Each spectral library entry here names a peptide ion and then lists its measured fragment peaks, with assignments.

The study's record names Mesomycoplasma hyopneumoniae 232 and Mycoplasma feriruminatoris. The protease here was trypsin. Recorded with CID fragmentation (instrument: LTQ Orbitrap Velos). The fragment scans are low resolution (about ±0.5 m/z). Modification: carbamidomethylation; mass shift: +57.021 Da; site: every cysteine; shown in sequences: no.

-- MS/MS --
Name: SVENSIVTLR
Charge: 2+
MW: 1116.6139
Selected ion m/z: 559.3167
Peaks
#1 159.1/6 a2
#2 175.2/5 y1
#3 183.1/3
#4 187.1/10 b2
#5 201.1/4
#6 239.1/8
#7 260.1/10
#8 288.2/12 y2 or a3
#9 300.1/12
#10 315.2/6
#11 316.1/6 b3
#12 353.2/9
#13 359.3/14
#14 371.2/9
#15 380.2/4
#16 385.3/4
#17 389.3/69 y3
#18 400.3/7
#19 408.2/6
#20 413.2/6 b4-NH3
#21 422.3/4
#22 426.2/9
#23 428.3/5
#24 430.3/6 b4
#25 445.4/3
#26 448.4/12
#27 454.2/5
#28 457.2/11
#29 457.9/6
#30 459.1/4
#31 460.3/4
#32 463.6/3
#33 464.4/5
#34 466.3/19 y8^2+
#35 472.4/22
#36 473.3/9
#37 481.3/5
#38 482.2/23
#39 483.2/4
#40 487.6/5
#41 488.4/100 y4
#42 489.3/10 y4 13C
#43 498.3/4
#44 499.2/6 b5-H2O
#45 500.3/4
#46 501.5/4
#47 502.4/4
#48 509.5/5
#49 514.4/4
#50 515.6/4
#51 517.3/13 b5
#52 525.3/10
#53 526.5/4
#54 527.5/5
#55 574.4/9
#56 577.3/4
#57 594.3/10
#58 595.4/9
#59 600.3/4
#60 601.5/37 y5
#61 602.4/11 y5 13C
#62 612.3/14 b6-H2O
#63 613.3/8
#64 628.4/4
#65 630.3/14 b6
#66 635.4/26
#67 636.4/10
#68 645.3/12
#69 646.4/4
#70 688.5/29 y6
#71 689.4/36
#72 690.4/12
#73 694.4/5
#74 711.4/8 b7-H2O
#75 712.4/8
#76 729.3/13 b7
#77 758.4/5
#78 764.5/10
#79 765.5/4
#80 784.5/4 y7-H2O
#81 785.5/5 y7-NH3
#82 802.5/42 y7
#83 803.5/9 y7 13C
#84 812.5/5 b8-H2O
#85 829.3/5
#86 830.4/4
#87 857.5/7
#88 878.5/11
#89 879.5/5
#90 913.6/10 y8-H2O
#91 914.5/21 y8-NH3
#92 916.5/15
#93 917.6/7
#94 931.5/66 y8
#95 932.5/10 y8 13C
#96 943.6/3 b9
#97 1002.5/3
#98 1003.6/9
#99 1004.6/4
#100 1019.6/5
Assignment confidence: very high, 99%